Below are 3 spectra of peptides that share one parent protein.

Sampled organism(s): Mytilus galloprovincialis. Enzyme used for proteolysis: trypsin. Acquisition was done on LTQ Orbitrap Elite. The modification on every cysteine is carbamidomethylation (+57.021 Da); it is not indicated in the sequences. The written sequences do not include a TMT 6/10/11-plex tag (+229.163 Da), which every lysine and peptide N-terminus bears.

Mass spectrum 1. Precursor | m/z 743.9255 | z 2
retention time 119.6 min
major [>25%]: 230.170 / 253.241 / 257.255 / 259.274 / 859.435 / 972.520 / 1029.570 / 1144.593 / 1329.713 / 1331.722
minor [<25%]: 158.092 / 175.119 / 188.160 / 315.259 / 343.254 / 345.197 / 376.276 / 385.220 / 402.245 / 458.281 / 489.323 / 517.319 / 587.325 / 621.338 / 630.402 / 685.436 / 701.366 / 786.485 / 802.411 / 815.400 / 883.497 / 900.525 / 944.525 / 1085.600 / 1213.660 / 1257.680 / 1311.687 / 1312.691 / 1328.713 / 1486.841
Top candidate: IDENTGLIQVR (99%)
Assignments: y1-NH3 at 158.092; y1 at 175.119; intact tag at 230.170; a1 at 315.259; b1 at 343.254; y3-NH3 at 385.220; y3 at 402.245; b2 at 458.281; b3 at 587.325; y6 at 685.436; b4 at 701.366; y7 at 786.485; b5 at 802.411; b6 at 859.435; y8-NH3 at 883.497; y8 at 900.525; a7 at 944.525; b7 at 972.520; y9 at 1029.570; b8 at 1085.600; y10 at 1144.593; b9 at 1213.660; parent at 1486.841

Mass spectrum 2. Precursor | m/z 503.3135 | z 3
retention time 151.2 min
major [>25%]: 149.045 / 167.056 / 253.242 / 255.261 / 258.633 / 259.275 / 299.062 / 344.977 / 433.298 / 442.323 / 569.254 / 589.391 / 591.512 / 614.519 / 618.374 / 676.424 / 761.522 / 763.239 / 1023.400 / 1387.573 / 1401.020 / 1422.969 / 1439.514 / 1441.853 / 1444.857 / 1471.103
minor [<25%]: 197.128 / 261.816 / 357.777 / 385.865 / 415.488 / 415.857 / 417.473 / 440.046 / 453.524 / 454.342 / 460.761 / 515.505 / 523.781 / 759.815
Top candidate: LVFSLTGQGK (98%)
Assignments: y2 at 433.298; b2 at 442.323; b3 at 589.391; y4 at 618.374; b4 at 676.424

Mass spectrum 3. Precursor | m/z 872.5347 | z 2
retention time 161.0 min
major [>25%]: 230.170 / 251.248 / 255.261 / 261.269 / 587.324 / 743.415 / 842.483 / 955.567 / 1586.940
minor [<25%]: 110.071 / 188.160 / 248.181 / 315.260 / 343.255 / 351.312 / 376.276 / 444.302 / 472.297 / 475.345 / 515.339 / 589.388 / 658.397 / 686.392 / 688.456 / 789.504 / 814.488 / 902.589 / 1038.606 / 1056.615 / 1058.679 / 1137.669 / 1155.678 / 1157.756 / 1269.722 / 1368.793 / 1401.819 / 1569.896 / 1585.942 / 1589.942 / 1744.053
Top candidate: LEDVGVLTVNVK (99%)
Assignments: intact tag at 230.170; a1 at 315.260; b1 at 343.255; y1 at 376.276; a2 at 444.302; b2 at 472.297; y2 at 475.345; b3 at 587.324; y3 at 589.388; a4 at 658.397; b4 at 686.392; y4 at 688.456; b5 at 743.415; y5 at 789.504; a6 at 814.488; b6 at 842.483; y6 at 902.589; b7 at 955.567; b8-H2O at 1038.606; b8 at 1056.615; y8 at 1058.679; b9-H2O at 1137.669; b9 at 1155.678; y9 at 1157.756; b10 at 1269.722; b11 at 1368.793; y11 at 1401.819; parent at 1744.053

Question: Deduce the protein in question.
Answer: Protocadherin Fat 4 (MGAL_10B068602, A0A8B6FW24).

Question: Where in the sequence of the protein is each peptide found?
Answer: LVFSLTGQGK (75-84), IDENTGLIQVR (197-207), LEDVGVLTVNVK (671-682).

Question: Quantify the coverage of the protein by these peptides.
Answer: Coverage 4% (33/866 residues).